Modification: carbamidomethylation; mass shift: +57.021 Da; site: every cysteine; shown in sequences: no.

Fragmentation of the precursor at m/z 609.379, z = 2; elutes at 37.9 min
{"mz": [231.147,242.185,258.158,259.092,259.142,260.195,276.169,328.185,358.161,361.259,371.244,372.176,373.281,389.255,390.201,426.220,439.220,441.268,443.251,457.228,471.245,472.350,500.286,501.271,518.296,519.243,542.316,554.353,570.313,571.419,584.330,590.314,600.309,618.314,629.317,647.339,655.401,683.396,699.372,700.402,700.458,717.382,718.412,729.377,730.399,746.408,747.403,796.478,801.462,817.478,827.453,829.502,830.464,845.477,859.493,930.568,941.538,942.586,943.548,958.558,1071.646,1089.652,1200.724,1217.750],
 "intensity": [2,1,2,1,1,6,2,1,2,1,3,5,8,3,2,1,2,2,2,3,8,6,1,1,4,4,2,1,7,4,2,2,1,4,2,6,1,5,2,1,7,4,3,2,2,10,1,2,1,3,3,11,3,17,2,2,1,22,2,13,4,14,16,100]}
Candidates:
1. KFLEEVVLLK (0.99)
Modified residues: none | Cleavages seen: 9 of 9 | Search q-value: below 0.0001 | Observed mass: 1216.743 Da
What each peak is: 1217.750: p, 942.586: y8, 845.477: b7, 1089.652: y9, 958.558: b8, 829.502: y7, 746.408: b6, 471.245: int. LEEV, 373.281: y3, 700.458: y6, 260.195: y2, 472.350: y4, 647.339: b5, 372.176: int. LEE, 518.296: b4, 1071.646: b9, 571.419: y5, 519.243: int. FLEE, 457.228: int. EEVV, 389.255: b3, 718.412: a6, 371.244: b3-H2O, 817.478: a7, 276.169: b2, 358.161: int. EEV, 729.377: b6-NH3, 930.568: a8, 390.201: int. FLE, 258.158: b2-H2O, 441.268: int. EVVL, 941.538: b8-NH3, 328.185: int. EVV, 259.142: b2-NH3, 361.259: a3, 259.092: int. EE, 500.286: b4-H2O, 501.271: b4-NH3, 242.185: y2-H2O

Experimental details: The biological source of the sample is Caulobacter vibrioides NA1000. Sample details: strain: NA1000; material: whole cells. Digestion of the proteins employed trypsin. Note that the instrument was timsTOF Pro.